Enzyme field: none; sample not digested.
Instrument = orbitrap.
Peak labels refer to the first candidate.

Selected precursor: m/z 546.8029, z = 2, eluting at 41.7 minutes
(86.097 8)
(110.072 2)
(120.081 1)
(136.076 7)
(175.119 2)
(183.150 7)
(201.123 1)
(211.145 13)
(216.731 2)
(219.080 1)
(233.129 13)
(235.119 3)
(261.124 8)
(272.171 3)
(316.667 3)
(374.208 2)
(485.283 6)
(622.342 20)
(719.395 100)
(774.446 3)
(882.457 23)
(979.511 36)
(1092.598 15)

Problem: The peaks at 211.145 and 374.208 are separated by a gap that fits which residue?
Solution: Taking the difference yields 163.063, in agreement with tyrosine (Y), residue mass 163.063.

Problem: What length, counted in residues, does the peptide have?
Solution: The peptide is 9 residues long.

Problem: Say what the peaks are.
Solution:
175.12: y1
272.17: y2
485.28: y4
622.34: y5
719.40: y6
882.46: y7
979.51: y8
211.15: b2
374.21: b3
183.15: a2
1092.60: prec
233.13: int(PY-28)
235.12: int(PH)
261.12: int(PY)
86.10: imm L/I
110.07: imm H
136.08: imm Y

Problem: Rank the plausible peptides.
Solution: IPYPHNVPR
Assignment confidence: 99%